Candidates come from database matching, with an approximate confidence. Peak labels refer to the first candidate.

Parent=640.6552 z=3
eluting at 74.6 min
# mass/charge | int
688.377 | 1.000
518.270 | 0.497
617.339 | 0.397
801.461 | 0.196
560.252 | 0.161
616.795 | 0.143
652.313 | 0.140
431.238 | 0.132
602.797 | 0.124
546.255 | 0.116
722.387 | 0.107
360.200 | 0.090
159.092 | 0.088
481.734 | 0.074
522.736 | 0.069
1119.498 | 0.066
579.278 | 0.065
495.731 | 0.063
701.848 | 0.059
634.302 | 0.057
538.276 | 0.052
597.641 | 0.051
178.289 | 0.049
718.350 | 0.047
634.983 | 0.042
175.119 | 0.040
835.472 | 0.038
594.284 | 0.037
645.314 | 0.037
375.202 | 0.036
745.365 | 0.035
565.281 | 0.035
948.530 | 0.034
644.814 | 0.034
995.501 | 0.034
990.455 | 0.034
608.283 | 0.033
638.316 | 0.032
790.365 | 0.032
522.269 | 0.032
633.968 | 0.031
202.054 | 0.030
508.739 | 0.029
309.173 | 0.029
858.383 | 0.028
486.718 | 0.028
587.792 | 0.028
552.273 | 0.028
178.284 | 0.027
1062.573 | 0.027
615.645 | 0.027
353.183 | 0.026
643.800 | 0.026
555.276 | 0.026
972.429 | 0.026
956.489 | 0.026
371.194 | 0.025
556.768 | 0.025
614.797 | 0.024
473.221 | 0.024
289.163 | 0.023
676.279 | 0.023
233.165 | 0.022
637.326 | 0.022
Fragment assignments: y1+ 175.119 | y3+ 431.238 | y9++ 587.792 | y10++ 652.313 | b6+ 617.339 | y9-NH3++ 579.278 | y10-NH3++ 643.800 | precursor-NH3+++ 634.983 | imm(W) 159.092
Candidate: VSAVLM[Oxidation]EQGQMIWQQR - 55%; else VSAVLMEQGQM[Oxidation]IWQQR - 30%
Same sequence; the site is what is uncertain.
Protein: Outer membrane protein assembly factor BamB (bamB, P77774); Position in protein: 216-231

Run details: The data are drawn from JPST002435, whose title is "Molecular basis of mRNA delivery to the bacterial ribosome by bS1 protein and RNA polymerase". Sample from Escherichia coli. Conditions of this sample: fraction: peptide SEC fraction 11. Peptides were generated by digestion with trypsin. Measured on Orbitrap Fusion Lumos (HCD).